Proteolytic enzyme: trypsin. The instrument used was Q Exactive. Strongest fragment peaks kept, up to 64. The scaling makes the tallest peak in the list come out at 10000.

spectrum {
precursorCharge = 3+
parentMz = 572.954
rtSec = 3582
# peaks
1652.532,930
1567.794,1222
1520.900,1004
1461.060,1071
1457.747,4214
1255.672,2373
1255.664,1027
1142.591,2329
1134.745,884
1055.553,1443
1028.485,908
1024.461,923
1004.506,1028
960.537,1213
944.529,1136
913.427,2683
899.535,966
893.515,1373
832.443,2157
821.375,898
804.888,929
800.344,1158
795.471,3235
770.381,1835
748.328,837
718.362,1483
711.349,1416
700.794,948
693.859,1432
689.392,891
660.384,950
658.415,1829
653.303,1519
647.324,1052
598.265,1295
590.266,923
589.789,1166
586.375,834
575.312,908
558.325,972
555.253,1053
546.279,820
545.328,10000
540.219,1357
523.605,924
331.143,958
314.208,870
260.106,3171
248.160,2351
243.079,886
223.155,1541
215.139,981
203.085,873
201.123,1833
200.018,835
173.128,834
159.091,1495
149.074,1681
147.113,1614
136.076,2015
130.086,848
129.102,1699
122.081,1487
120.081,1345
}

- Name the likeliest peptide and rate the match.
  MQAMLSEMHIPSITK (confidence 0.99)

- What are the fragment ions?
  545.328 = y5+, 1457.747 = y13+, 795.471 = y7+, 260.106 = b2+, 1255.672 = y11+, 248.160 = y2+, 1142.591 = y10+, 658.415 = y6+, 129.102 = y1-H2O+, 147.113 = y1+, 1055.553 = y9+, 693.859 = y12++, 1567.794 = y14-H2O+, 331.143 = b3+, 243.079 = b2-NH3+, 130.086 = y1-NH3+

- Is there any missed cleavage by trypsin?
  Missed cleavages: none.